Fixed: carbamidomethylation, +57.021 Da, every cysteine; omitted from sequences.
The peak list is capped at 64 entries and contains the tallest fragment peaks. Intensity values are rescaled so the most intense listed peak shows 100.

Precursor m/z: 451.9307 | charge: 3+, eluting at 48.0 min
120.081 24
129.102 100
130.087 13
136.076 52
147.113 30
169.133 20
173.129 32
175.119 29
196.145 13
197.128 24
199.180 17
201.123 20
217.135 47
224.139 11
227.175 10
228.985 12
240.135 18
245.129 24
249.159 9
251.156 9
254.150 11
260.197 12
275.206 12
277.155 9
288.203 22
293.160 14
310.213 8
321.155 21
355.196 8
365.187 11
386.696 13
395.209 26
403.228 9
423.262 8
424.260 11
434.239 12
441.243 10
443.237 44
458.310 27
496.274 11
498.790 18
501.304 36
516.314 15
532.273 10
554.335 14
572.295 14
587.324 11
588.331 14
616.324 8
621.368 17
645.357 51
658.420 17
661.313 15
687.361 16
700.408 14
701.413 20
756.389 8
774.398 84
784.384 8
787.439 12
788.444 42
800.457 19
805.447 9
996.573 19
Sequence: IPFPVIADPEKK
Assignment confidence: 99%
Modifications: none; Monoisotopic mass: 1352.7704 Da; Explained intensity: 24%; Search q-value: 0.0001; Observed mass: 1352.770 Da; Residues whose order the peaks leave open: I1-F3, P4-V5, P9-E10
Fragment assignments: y1 at 147.113 | y2 at 275.206 | y4 at 501.304 | y4(2+) at 251.156 | y5 at 616.324 | y6 at 687.361 | y7 at 800.457 | y9 at 996.573 | y9(2+) at 498.790 | b5 at 554.335 | y1-H2O at 129.102 | y1-NH3 at 130.087 | Imm-F at 120.081

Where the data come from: Sample conditions: organism: Metallosphaera javensis; material: whole cells; treatment: none (host monoculture). Enzymatic digestion was performed using trypsin. Measured on Orbitrap Exploris 480 (HCD).